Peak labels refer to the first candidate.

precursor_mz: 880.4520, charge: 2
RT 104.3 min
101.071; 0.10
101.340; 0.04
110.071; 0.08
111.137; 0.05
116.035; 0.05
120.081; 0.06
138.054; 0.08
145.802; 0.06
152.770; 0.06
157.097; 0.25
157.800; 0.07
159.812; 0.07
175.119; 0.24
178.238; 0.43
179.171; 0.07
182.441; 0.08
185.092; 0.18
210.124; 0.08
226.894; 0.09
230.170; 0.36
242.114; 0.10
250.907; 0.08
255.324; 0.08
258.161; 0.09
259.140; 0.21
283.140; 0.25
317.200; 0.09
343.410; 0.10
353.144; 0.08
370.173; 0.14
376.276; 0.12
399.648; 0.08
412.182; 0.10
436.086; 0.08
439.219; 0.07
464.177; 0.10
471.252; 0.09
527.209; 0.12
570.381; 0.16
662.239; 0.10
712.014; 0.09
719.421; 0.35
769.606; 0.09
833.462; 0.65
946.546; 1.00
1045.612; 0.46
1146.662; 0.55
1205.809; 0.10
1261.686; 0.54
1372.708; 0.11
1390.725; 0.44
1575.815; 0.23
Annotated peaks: 175.119 y1; 719.421 y6; 833.462 y7; 946.546 y8; 1045.612 y9; 1146.662 y10; 1261.686 y11; 1390.725 y12; 1575.815 y14; 185.092 b2; 242.114 b3; 370.173 b4; 1372.708 y12-H2O; 353.144 b4-NH3; 157.097 a2; 283.140 PGQ internal; 412.182 PGQE internal; 527.209 PGQED internal; 101.071 Imm-Q; 120.081 Imm-F
Match: SPGQEDTVLNGNFIIR
Confidence: 99%
Protein: Inter-alpha-trypsin inhibitor heavy chain 4 (ITIH4, A0ABI7XZM6)
Protein positions: 279-294
Order not shown by the fragments: S1-P2, G11-I15

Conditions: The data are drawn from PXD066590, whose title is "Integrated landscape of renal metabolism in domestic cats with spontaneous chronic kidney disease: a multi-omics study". Species sampled: Felis catus. Conditions of this sample: material: kidney medulla. Proteolysis: trypsin. Data acquired on Orbitrap Fusion Lumos.